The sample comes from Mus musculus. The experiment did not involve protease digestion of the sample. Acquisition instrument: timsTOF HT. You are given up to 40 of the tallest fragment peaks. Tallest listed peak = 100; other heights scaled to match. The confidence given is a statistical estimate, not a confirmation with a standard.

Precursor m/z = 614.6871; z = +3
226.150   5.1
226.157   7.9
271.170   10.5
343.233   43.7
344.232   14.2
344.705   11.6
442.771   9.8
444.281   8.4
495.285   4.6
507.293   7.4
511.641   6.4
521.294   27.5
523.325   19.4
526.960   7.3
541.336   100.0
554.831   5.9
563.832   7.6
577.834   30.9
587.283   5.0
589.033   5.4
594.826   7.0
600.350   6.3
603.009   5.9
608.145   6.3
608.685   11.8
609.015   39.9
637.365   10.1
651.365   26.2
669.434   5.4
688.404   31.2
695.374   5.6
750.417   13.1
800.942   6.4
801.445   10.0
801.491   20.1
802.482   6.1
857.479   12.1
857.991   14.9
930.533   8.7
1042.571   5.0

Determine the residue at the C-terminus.
Valine, symbol V.

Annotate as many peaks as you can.
y3 +PKV	343.233
y4 +T	444.281
y5 +P	541.336
y5²⁺	271.170
y6 +F	688.404
y6²⁺	344.705
y7 +L	801.491
y8 +E	930.533
y14²⁺	800.942
y15²⁺ +I	857.479
b6	669.434
b9²⁺ +GWE	521.294
b10²⁺ +L	577.834
b11²⁺ +F	651.365
b13²⁺ +PT	750.417
y5-H2O	523.325
parent-H2O³⁺	608.685
parent-NH3³⁺	609.015
int PK	226.157
y14²⁺ isotope	801.445

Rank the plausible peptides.
KIGKLEGWELFPTPKV
Match probability: 0.99
Other possibilities: nothing close

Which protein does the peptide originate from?
NADH dehydrogenase [ubiquinone] 1 alpha subcomplex subunit 11 (Ndufa11, Q9D8B4), residues 126 to 141.